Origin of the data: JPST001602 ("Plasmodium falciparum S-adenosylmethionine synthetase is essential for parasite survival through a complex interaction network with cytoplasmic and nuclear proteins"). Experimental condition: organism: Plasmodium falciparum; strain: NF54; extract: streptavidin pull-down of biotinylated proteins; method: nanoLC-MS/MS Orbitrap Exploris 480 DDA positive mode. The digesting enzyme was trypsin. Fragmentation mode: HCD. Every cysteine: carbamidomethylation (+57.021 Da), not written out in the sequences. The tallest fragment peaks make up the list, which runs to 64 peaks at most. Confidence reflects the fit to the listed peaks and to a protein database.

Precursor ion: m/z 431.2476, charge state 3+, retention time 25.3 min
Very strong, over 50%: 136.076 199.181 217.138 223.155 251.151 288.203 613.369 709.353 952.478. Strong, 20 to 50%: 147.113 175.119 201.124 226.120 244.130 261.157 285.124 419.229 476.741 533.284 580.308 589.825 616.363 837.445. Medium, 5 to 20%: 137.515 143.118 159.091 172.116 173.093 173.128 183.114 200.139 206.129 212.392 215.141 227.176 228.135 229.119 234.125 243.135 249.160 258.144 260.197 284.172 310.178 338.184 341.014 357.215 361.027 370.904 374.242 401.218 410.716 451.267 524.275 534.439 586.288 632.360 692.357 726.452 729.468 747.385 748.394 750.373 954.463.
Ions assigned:
- 175.119: y1 +R
- 338.184: y2 +Y
- 451.267: y3 +I
- 580.308: y4 +E
- 709.353: y5 +E
- 837.445: y6 +K
- 419.229: y6^2
- 952.478: y7 +D
- 476.741: y7^2
- 533.284: y8^2 +L
- 589.825: y9^2 +L
- 227.176: b2 +IL
- 410.716: y6-NH3^2
- 524.275: y8-H2O^2
- 199.181: a2
- 357.215: int(LDK)
- 136.076: Y immonium
Interpretation: ILLDKEEIYR (99%)
Mass error: +2.0 ppm | Intensity explained: 40% | Bonds covered: 9 of 9 | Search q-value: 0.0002 | Stretches of unproven order: none